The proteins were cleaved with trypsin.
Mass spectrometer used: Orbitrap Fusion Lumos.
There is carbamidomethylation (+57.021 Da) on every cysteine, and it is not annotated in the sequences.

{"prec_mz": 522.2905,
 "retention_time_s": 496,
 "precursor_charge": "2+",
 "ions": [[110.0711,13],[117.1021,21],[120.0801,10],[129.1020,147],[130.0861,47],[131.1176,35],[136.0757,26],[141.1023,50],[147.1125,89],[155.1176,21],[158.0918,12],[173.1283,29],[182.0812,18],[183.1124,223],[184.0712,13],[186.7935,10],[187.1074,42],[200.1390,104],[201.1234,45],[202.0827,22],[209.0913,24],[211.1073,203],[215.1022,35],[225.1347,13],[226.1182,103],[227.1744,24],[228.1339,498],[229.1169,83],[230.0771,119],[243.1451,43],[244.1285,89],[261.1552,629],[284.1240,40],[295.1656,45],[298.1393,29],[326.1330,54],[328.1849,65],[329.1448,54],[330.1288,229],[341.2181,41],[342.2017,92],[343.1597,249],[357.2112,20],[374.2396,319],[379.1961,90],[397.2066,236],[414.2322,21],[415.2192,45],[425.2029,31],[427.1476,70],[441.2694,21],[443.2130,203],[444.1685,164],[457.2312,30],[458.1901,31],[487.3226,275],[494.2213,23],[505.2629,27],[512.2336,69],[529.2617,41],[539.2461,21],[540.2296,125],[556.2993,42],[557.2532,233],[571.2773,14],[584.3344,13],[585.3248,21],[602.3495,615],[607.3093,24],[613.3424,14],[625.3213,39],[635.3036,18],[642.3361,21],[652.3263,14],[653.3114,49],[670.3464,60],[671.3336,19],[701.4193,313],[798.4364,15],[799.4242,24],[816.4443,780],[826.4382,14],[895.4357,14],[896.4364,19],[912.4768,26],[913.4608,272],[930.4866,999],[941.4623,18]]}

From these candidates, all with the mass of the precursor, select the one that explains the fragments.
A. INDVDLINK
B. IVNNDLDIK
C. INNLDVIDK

A, sequence INDVDLINK.

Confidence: 99%
Assignments: 147.11 -> y1 | 261.16 -> y2 | 374.24 -> y3 | 487.32 -> y4 | 602.35 -> y5 | 701.42 -> y6 | 816.44 -> y7 | 930.49 -> y8 | 228.13 -> b2 | 343.16 -> b3 | 557.25 -> b5 | 129.10 -> y1-18 | 130.09 -> y1-17 | 243.15 -> y2-18 | 244.13 -> y2-17 | 357.21 -> y3-17 | 584.33 -> y5-18 | 585.32 -> y5-17 | 798.44 -> y7-18 | 799.42 -> y7-17 | 912.48 -> y8-18 | 913.46 -> y8-17 | 457.23 -> y8-17^2 | 211.11 -> b2-17 | 326.13 -> b3-17 | 425.20 -> b4-17 | 539.25 -> b5-18 | 540.23 -> b5-17 | 652.33 -> b6-18 | 653.31 -> b6-17 | 200.14 -> a2 | 529.26 -> a5 | 187.11 -> int. DV-28 | 201.12 -> int. DL-28 | 202.08 -> int. ND-28 | 215.10 -> int. DV | 227.17 -> int. LI | 229.12 -> int. DL | 230.08 -> int. ND | 328.18 -> int. VDL | 329.14 -> int. NDV | 330.13 -> int. DVD | 341.22 -> int. LIN | 342.20 -> int. DLI | 441.27 -> int. VDLI | 443.21 -> int. DVDL | 444.17 -> int. NDVD